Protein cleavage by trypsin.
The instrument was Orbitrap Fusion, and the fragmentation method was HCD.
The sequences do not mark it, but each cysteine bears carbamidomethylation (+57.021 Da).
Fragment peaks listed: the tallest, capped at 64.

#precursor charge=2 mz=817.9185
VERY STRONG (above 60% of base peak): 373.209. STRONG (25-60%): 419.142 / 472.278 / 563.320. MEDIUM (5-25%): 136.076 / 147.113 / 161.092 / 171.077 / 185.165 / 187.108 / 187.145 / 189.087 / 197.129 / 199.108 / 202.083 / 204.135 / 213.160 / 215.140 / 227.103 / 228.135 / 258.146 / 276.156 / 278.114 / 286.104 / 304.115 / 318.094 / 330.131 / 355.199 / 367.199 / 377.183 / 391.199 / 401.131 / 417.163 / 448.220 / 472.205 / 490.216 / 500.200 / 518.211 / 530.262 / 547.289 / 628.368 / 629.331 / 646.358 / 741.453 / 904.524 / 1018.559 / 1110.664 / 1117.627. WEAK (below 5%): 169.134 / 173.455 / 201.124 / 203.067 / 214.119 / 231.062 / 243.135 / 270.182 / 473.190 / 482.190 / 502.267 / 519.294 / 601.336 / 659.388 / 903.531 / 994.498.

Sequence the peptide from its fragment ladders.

The 2+ precursor at m/z 817.9185 corresponds to a neutral mass of 1633.822 Da.

y series, C-terminal residue first, counted from water plus a proton (19.018):
y1 147.113: +128.095 = K
y2 276.156: +129.043 = E
y3 373.209: +97.053 = P
y4 472.278: +99.069 = V
y? 628.368: +156.090 = tentatively R, or G + V, order unknown
y? 741.453: +113.085 = L/I
y? 904.524: +163.071 = Y
y? 1018.559: +114.035 = N
y? 1117.627: +99.068 = V
Final y -> MH+: 517.20 = a stretch that the mass alone does not identify

The b-ion series, read from the N-terminus, with a start of 1.007 (one proton):
b2 189.087: +188.080 = tentatively G + M, or S + T, order unknown
b3 304.115: +115.028 = D
b4 419.142: +115.027 = D
b5 518.211: +99.069 = V

So far the sequence reads [188.080]DDVVNYL[156.090]VPEK, with masses in place of the unread parts. Each L may be isoleucine.

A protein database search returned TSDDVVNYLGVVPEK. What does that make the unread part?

188.080 = TS (calculated 188.080)
156.090 = GV (calculated 156.090)
Total: 1633.820 Da calculated, 1633.822 Da from the precursor.

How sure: 99%
Fragment ions:
ion	m/z
y1	147.11
y2	276.16
y3	373.21
y4	472.28
y6	628.37
y7	741.45
y8	904.52
y9	1018.56
y10	1117.63
b2	189.09
b3	304.12
b4	419.14
b5	518.21
y2-H2O	258.15
y3-H2O	355.20
b2-H2O	171.08
b3-H2O	286.10
b4-H2O	401.13
b5-H2O	500.20
a2	161.09
a5	490.22
int VP-CO	169.13
int VP	197.13
int PE-CO	199.11
int SD	203.07
int VN	214.12
int PE	227.10
int DD	231.06
int LGV	270.18
int NY	278.11
int SDD	318.09
int DDV	330.13
int VNY	377.18
int NYL	391.20
int SDDV	417.16
int NYLG	448.22
imm(Y)	136.08